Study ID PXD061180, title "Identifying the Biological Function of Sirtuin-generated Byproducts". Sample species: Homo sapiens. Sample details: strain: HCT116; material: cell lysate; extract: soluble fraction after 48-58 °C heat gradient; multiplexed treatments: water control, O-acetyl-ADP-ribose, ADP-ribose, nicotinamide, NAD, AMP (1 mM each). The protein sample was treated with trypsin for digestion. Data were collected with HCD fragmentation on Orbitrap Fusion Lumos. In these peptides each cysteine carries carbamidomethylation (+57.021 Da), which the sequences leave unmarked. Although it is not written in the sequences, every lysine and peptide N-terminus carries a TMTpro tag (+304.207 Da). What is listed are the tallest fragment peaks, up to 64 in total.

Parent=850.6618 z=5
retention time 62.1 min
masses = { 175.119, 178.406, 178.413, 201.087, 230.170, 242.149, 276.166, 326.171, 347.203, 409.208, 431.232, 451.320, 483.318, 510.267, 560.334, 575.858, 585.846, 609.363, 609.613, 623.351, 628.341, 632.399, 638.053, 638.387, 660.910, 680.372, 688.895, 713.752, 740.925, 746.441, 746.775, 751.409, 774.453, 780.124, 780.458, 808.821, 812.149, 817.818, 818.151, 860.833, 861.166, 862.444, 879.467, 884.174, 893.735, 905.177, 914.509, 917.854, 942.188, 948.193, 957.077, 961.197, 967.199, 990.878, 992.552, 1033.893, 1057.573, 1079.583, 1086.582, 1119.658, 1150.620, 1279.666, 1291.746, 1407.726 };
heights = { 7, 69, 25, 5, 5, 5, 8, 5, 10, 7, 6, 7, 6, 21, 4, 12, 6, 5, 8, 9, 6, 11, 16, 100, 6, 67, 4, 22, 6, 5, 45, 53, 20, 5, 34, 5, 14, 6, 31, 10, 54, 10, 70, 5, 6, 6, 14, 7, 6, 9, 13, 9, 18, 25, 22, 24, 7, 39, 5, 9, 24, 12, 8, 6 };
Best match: KVEGQLGCKPEVTIECTGAEASIQAGIYATR - secure, 99%
Formula: C165[13C]21H309N43[15N]6O58S2 | Precursor error: +0.5 ppm | Explained intensity: 75% | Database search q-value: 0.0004 | Source protein: Sorbitol dehydrogenase (SORD, Q00796) | Residues: 235-265 | Taxon: Homo sapiens | Neutral mass: 4248.273 Da | Residues whose order the peaks leave open: K1-E3, G4-Q5, P10-E11
Fragment annotation: b9^3+ (638.387); y8 (879.467); y6 (680.372); b15^3+ (861.166); y7 (751.409); b12^3+ (746.775); y10 (1079.583); b13^3+ (780.458); b14^3+ (818.151); b19^3+ (990.878); y11 (1150.620); b20^3+ (1033.893); b11^3+ (713.752); y9 (992.552); y4 (510.267); b18^3+ (967.199); b16^3+ (914.509); b9^2+ (957.077); y12 (1279.666); b5^2+ (575.858); b6^2+ (632.399); y8-NH3 (862.444); y3 (347.203); b17^3+ (948.193); b12^2+ (1119.658); y5 (623.351); y2 (276.166); b21^3+ (1057.573); y1 (175.119); b7^2+ (660.910); b3^2+ (483.318); y8-H2O^2+ (431.232); y14 (1407.726); b8^2+ (740.925); internal-AE (201.087); b22^3+ (1086.582); internal-PEV (326.171); internal-QL (242.149)